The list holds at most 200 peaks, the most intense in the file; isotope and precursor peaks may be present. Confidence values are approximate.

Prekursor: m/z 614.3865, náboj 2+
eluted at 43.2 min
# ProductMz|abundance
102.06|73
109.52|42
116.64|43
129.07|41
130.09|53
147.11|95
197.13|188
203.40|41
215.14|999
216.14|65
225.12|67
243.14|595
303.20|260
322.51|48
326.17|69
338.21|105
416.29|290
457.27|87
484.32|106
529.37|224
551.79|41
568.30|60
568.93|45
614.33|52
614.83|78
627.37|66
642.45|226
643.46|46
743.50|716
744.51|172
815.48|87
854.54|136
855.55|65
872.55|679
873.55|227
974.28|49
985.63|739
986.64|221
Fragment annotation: a1 at 102.06, y1-NH3 at 130.09, y1 at 147.11, a2 at 215.14, a2 isotope at 216.14, b2-H2O at 225.12, b2 at 243.14, y3 at 303.20, b3-H2O at 338.21, y4 at 416.29, int(ILET) at 457.27, y9-H2O²⁺ at 484.32, y5 at 529.37, b5-H2O at 568.30, y6 at 642.45, y6 isotope at 643.46, y7 at 743.50, y7 isotope at 744.51, y8-H2O at 854.54, y8-H2O isotope at 855.55, y8 at 872.55, y8 isotope at 873.55, y9 at 985.63, y9 isotope at 986.64
Likeliest peptide: EILETLILGVK, 0.99
Calculated monoisotopic mass: 1226.7486 Da
Mass error: +8.0 ppm
Matched intensity: 88%
Bonds covered: 8 of 10
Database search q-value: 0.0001
Protein: DUF499 domain-containing protein (GFC01_12375, A0A6N7ISI3)
Protein positions: 782-792
Residues whose order the peaks leave open: E1-I2, G9-V10

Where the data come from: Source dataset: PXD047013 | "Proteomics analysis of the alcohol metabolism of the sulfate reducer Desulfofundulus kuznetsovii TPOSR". The origin of the sample is Desulfofundulus sp. TPOSR. Sample conditions: strain: TPOSR (DSM 110707); genome: GCF_011393055.1; material: cells; treatment: lactate (20 mM) as electron donor; time: mid-exponential phase. Protease: trypsin. Setup: Orbitrap Exploris 480, HCD.